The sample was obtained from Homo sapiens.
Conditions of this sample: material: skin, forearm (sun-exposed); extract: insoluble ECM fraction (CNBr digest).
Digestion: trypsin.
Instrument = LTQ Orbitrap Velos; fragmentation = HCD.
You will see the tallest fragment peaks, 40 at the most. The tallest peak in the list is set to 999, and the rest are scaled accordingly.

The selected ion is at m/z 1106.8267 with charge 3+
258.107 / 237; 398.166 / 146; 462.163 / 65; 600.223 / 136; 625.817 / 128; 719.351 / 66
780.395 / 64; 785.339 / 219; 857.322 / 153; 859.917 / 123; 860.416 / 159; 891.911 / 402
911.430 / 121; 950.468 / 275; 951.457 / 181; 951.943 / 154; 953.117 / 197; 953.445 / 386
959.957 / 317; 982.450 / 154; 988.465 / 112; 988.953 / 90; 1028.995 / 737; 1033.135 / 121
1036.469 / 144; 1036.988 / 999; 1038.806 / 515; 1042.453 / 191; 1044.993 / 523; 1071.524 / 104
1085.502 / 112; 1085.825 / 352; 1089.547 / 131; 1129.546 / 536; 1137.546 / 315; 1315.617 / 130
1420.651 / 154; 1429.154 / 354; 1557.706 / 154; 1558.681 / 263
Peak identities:
y8: 780.40
y10: 950.47
y13^2: 625.82
y19^2: 911.43
y20^2: 959.96
y21^2: 988.47
y22^2: 1036.99
y24^2: 1129.55
y28^2: 1315.62
y31^2: 1429.15
y34^2: 1557.71
y34^3: 1038.81
b5: 462.16
y11-NH3: 1089.55
y31-NH3^2: 1420.65
b5-CH4SO: 398.17
int P(ox)GS: 258.11
Putative peptide: GM(ox)P(ox)GSP(ox)GGP(ox)GSDGKPGPP(ox)GSQGESGRP(ox)GPP(ox)GPSGPR
Estimated probability: 0.20
Other candidates: GM(ox)P(ox)GSP(ox)GGPGSDGKP(ox)GPP(ox)GSQGESGRP(ox)GPP(ox)GPSGPR [0.10]